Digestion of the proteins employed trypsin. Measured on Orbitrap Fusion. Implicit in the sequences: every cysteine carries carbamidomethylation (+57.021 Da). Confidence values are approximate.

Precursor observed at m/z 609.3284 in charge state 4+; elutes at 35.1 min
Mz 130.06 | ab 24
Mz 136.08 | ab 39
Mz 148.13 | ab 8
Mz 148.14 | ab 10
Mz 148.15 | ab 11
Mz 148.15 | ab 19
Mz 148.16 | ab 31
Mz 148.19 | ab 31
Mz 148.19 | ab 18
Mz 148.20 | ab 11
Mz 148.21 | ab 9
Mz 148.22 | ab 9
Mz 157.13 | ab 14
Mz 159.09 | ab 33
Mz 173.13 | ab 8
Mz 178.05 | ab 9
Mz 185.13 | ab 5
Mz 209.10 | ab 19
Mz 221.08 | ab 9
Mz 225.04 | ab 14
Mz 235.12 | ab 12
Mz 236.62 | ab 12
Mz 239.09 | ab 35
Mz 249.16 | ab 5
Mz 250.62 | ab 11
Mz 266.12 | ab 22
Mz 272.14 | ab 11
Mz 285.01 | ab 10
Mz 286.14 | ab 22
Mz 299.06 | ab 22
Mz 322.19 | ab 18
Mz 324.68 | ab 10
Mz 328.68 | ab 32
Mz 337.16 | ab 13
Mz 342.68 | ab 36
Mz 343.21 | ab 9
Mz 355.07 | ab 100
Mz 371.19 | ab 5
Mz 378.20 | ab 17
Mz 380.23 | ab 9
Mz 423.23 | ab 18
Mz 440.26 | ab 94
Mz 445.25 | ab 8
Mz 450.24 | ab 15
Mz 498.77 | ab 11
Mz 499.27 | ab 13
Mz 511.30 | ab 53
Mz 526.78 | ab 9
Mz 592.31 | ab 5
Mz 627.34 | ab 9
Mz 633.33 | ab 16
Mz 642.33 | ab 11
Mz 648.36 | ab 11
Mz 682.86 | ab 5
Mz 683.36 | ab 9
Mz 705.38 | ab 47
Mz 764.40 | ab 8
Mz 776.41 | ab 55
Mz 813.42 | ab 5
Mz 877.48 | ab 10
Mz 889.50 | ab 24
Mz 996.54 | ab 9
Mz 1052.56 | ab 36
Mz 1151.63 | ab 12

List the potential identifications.
* LAHQPHALGAWTVYLAGHAPPAR - firm

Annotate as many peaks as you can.
m/z 136.08: imm. Y
m/z 157.13: a2
m/z 159.09: imm. W
m/z 185.13: b2
m/z 209.10: int AH
m/z 235.12: int PH
m/z 266.12: int HQ
m/z 322.19: b3
m/z 324.68: y6^2
m/z 337.16: int AHQ
m/z 342.68: b6^2
m/z 343.21: y3
m/z 378.20: b7^2
m/z 423.23: y4-NH3
m/z 440.26: y4
m/z 445.25: y9^2
m/z 450.24: b4
m/z 498.77: b10^2
m/z 499.27: b10^2 M+1
m/z 511.30: y5
m/z 526.78: y10^2
m/z 633.33: b12-H2O^2
m/z 642.33: b12^2
m/z 648.36: y6
m/z 682.86: b13-H2O^2
m/z 705.38: y7
m/z 764.40: b14-H2O^2
m/z 776.41: y8
m/z 889.50: y9
m/z 996.54: b10
m/z 1052.56: y10
m/z 1151.63: y11

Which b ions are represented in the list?
b2, b3, b4, b6, b7, b10 and b12.

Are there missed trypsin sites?
No missed sites.